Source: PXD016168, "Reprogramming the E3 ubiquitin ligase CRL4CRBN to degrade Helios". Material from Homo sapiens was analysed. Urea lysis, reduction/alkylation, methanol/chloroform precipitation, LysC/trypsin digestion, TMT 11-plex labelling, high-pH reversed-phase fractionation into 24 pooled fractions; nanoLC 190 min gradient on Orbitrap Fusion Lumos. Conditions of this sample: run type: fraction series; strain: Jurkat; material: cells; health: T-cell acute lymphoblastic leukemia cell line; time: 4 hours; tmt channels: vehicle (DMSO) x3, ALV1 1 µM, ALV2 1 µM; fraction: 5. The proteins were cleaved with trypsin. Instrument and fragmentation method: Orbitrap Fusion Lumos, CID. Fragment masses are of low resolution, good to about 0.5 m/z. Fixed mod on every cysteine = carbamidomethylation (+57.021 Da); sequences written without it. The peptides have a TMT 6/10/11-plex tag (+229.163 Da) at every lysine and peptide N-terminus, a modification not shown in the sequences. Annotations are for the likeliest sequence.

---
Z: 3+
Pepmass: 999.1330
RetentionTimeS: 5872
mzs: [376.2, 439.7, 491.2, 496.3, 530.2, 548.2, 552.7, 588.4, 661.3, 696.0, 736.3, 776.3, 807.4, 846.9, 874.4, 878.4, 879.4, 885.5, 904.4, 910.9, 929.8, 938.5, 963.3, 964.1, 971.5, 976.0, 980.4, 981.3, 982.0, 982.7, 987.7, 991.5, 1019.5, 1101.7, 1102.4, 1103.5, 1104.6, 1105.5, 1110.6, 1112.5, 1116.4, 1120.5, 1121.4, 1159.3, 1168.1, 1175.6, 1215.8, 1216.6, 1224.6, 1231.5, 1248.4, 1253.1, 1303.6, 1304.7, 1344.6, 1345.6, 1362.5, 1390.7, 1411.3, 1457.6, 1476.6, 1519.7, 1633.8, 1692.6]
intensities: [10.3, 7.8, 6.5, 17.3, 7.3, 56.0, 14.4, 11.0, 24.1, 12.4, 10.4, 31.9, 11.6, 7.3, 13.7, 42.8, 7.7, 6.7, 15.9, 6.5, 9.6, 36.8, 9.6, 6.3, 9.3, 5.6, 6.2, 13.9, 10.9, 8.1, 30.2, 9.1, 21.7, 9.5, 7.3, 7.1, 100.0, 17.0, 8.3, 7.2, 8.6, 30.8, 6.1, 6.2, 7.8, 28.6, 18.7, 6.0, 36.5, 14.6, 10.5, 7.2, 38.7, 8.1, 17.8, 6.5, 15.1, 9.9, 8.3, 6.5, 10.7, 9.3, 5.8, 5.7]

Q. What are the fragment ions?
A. y3 at 376.2 | y4 at 491.2 | y5 at 548.2 | y6 at 661.3 | y7 at 776.3 | y8 at 904.4 | y9 at 1019.5 | y10 at 1120.5 | y11 at 1248.4 | y12 at 1362.5 | y13 at 1476.6 | y15 at 1692.6 | y15^2+ at 846.9 | y16^2+ at 910.9 | b5 at 736.3 | b6 at 807.4 | b7 at 878.4 | b7^2+ at 439.7 | b8 at 991.5 | b8^2+ at 496.3 | b9 at 1104.6 | b9^2+ at 552.7 | b10 at 1175.6 | b11 at 1303.6 | b12 at 1390.7 | b12^2+ at 696.0 | b13 at 1519.7 | b14 at 1633.8 | b15^2+ at 874.4 | b16^2+ at 938.5 | b19^2+ at 1110.6 | b20^2+ at 1168.1 | b21^2+ at 1224.6 | b22^2+ at 1253.1 | b25^2+ at 1411.3 | y5-H2O at 530.2 | y10-H2O at 1102.4 | y12-H2O at 1344.6 | b19-H2O^2+ at 1101.7 | b20-H2O^2+ at 1159.3 | b21-H2O^2+ at 1215.8 | b4-NH3 or b10^2+ at 588.4 | b7 isotope at 879.4 | b9 isotope at 1105.5 | y10 isotope at 1121.4 | b11 isotope at 1304.7

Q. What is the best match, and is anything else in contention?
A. SNSSMAALIAQSENNQTDQDLGDNSR
Estimated probability: 0.99

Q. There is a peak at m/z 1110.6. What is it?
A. The ion b19^2+ accounts for m/z 1110.6: the first 19 residues (SNSSMAALIAQSENNQTDQ), charge 2+.

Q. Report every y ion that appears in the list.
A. y3, y4, y5, y6, y7, y8, y9, y10, y11, y12, y13, y15 and y16.